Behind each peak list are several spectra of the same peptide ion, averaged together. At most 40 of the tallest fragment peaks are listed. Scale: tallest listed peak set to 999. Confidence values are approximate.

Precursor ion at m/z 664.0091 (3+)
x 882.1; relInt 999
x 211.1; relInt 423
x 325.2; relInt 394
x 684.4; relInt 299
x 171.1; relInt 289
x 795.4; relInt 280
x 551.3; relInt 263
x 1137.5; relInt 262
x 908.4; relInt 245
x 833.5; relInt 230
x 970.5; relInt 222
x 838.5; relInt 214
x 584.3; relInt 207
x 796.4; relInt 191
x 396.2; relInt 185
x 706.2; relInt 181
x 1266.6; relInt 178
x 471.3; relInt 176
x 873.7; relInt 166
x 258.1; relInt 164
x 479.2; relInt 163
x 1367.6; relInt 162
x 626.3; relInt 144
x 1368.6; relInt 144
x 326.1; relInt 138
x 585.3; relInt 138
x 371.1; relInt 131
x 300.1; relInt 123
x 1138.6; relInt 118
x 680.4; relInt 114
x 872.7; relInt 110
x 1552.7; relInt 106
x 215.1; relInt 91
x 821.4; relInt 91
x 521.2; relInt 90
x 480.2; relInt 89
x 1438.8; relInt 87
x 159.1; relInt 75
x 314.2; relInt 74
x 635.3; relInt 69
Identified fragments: [(551.3, "y4"), (795.4, "y6 +ED"), (908.4, "y7 +L"), (1137.5, "y9 +TQ"), (1266.6, "y10 +E"), (1367.6, "y11 +T"), (684.4, "y11++"), (1438.8, "y12 +A"), (1552.7, "y13 +N"), (833.5, "y14++ +L"), (882.1, "y15++ +P"), (626.3, "y16+++ +L"), (325.2, "b3 +NLP"), (258.1, "y2-NH3"), (211.1, "b2-NH3"), (1138.6, "y9 13C"), (1368.6, "y11 13C")]
Interpretation: NLPLNATETQLEDEFKK
Confidence in the match: confident
Modifications: none
Molecular formula: C87H140N22O31
Explained intensity: 57%
Cleavages seen: 11 of 16

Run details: Species of origin: Zea mays. Fragmentation by HCD. Fragment masses are of low resolution, good to about 0.5 m/z.